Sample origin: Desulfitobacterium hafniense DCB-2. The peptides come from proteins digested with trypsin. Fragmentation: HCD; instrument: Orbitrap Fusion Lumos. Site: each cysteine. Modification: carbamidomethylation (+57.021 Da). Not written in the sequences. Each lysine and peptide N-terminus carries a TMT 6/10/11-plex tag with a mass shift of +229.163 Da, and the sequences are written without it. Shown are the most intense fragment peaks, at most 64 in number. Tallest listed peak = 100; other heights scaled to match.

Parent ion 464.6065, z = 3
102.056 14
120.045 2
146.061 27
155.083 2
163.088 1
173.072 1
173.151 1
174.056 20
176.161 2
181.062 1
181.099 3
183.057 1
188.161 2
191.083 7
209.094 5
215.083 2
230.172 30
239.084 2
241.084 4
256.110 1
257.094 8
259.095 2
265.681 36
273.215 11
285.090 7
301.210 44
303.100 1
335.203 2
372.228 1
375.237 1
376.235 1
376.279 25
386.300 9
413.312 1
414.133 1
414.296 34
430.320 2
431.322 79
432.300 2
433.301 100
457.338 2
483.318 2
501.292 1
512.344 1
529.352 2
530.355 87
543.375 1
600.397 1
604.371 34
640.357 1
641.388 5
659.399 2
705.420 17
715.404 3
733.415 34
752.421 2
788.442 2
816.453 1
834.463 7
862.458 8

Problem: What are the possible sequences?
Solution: ALW(+3.99)EEPGK - probable, 90%

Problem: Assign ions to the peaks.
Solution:
- 102.056: immonium E
- 155.083: internal-PG
- 230.172: intact tag
- 241.084: internal-EE-18
- 259.095: internal-EE
- 265.681: y(3)^2+
- 273.215: a(1)
- 301.210: b(1)
- 376.279: y(1)
- 386.300: a(2)
- 414.296: b(2)
- 433.301: y(2)
- 512.344: y(3)-18
- 530.355: y(3)
- 604.371: b(3)
- 641.388: y(4)-18
- 659.399: y(4)
- 705.420: a(4)
- 715.404: b(4)-18
- 733.415: b(4)
- 788.442: y(5)
- 834.463: a(5)
- 862.458: b(5)